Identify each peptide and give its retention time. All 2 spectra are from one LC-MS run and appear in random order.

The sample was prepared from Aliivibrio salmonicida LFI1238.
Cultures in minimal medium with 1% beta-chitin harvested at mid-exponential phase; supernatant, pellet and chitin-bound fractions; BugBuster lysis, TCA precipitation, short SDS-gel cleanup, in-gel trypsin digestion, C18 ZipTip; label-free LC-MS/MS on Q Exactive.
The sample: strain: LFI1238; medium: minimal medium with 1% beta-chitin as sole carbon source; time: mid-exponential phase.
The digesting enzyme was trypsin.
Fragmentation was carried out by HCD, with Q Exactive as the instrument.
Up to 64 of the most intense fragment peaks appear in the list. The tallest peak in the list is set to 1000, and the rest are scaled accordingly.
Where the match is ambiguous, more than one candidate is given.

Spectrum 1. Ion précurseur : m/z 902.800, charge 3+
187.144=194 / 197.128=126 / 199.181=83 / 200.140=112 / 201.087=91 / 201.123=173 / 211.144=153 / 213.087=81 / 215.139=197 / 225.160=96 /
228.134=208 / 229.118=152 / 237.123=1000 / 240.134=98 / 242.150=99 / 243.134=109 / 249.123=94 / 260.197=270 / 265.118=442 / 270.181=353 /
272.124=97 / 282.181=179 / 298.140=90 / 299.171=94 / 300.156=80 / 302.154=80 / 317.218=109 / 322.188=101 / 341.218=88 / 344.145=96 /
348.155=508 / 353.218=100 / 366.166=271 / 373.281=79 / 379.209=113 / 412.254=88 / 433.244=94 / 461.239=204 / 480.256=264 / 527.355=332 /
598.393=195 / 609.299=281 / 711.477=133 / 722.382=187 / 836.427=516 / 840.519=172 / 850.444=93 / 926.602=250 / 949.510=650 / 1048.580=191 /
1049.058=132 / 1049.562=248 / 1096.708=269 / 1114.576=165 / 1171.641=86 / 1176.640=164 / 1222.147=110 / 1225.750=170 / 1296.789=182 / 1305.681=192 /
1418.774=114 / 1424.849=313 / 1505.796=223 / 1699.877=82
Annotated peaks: 322.188 is y2+ +FR; 379.209 is y3+ +G; 480.256 is y4+ +T; 609.299 is y5+ +E; 722.382 is y6+ +I; 836.427 is y7+ +N; 949.510 is y8+ +I; 1048.580 is y9+ +V; 1176.640 is y10+ +Q; 1305.681 is y11+ +E; 1418.774 is y12+ +L; 1505.796 is y13+ +S; 1699.877 is y14+ +H[Carbamidomethyl]; 850.444 is y14++; 1049.058 is y18++; 1114.576 is y19++ +M; 265.118 is b2+ +TY; 366.166 is b3+ +T; 1049.562 is b18++; 348.155 is b3-H2O+; 461.239 is b4-H2O+; 237.123 is a2+; 187.144 is internal TI-CO; 197.128 is internal TI-H2O; 200.140 is internal VQ-CO; 201.123 is internal SL; 215.139 is internal TI; 228.134 is internal VQ; 243.134 is internal LE; 270.181 is internal GLV; 302.154 is internal IMG; 341.218 is internal LVQ
Call: TYTIMGLVQH[Carbamidomethyl]SLEQVINIETGFR, 90%
RT (min): 73.1

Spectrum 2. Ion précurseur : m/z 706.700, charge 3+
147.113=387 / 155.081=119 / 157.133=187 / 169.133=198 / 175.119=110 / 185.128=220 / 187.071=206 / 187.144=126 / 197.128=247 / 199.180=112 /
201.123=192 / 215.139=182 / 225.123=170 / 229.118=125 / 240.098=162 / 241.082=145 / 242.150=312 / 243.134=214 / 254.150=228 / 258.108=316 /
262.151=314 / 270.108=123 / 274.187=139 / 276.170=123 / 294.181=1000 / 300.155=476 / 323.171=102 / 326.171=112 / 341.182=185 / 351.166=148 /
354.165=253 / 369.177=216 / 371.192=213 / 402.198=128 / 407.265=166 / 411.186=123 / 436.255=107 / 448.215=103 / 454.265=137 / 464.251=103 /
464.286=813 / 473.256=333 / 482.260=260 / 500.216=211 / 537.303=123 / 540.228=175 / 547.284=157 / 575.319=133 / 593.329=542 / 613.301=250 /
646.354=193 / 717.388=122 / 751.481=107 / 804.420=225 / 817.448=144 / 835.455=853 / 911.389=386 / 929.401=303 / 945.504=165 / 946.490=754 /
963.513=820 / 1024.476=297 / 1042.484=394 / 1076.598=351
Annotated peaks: 147.113 is y1+ +K; 294.181 is y2+ +F; 407.265 is y3+ +L; 464.286 is y4+ +G; 593.329 is y5+ +E; 835.455 is y7+ +EL; 963.513 is y8+ +Q; 1076.598 is y9+ +I; 229.118 is b2+ +LD; 482.260 is b5+ +GPV; 613.301 is b6+ +M; 929.401 is b10+; 1042.484 is b11+ +I; 276.170 is y2-H2O+; 575.319 is y5-H2O+; 817.448 is y7-H2O+; 946.490 is y8-NH3+; 473.256 is y8-H2O++; 464.251 is b5-H2O+; 911.389 is b10-H2O+; 1024.476 is b11-H2O+; 201.123 is a2+; 454.265 is a5+; 155.081 is internal GP; 169.133 is internal PV-CO; 187.071 is internal EG; 197.128 is internal PV; 215.139 is internal EL-CO; 225.123 is internal EL-H2O; 240.098 is internal QE-H2O; 242.150 is internal IQ; 243.134 is internal EL; 254.150 is internal GPV; 258.108 is internal QE; 270.108 is internal DGP; 300.155 is internal LEG; 369.177 is internal DGPV; 371.192 is internal IQE; 500.216 is internal PVMGN[Deamidated]
Call: LDGPVMGN[Deamidated]GSIIQELEGLFK, 95%
RT (min): 77.8